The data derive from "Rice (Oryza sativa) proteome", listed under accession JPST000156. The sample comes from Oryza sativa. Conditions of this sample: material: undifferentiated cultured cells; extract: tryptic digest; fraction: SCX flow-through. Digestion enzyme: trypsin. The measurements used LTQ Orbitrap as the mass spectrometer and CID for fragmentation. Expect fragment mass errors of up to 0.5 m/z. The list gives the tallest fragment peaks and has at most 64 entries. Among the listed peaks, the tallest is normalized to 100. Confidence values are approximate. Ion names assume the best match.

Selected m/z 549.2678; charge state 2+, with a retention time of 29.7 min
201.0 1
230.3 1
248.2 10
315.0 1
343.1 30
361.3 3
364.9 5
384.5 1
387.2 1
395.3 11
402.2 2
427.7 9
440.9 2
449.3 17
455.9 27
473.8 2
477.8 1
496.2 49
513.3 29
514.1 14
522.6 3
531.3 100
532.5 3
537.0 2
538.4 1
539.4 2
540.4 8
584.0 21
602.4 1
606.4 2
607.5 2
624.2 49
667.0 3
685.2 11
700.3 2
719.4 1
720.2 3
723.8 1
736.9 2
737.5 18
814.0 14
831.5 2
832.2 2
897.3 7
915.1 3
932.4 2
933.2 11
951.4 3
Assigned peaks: y2 at 248.2, b3-H2O at 343.1, b3 at 361.3, y3 at 395.3, y7^2 at 449.3, y4 at 496.2, precursor-H2O^2 at 540.4, y5 at 624.2, b6-H2O at 685.2, y6-NH3 at 720.2, y6 at 737.5, b7-H2O at 832.2, y7 at 897.3
Assignment: EAC(cam)LQTFTK
Certainty: very high, 99%
Modified residues: carbamidomethylation on C3
Formula: C47H76N12O16S
Theoretical neutral mass: 1096.5223 Da
Mass error: -1.1 ppm
Bond coverage: 6 of 8
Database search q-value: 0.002
Precursor neutral mass: 1096.521 Da
Residues whose order the peaks leave open: E1-A2, T8-K9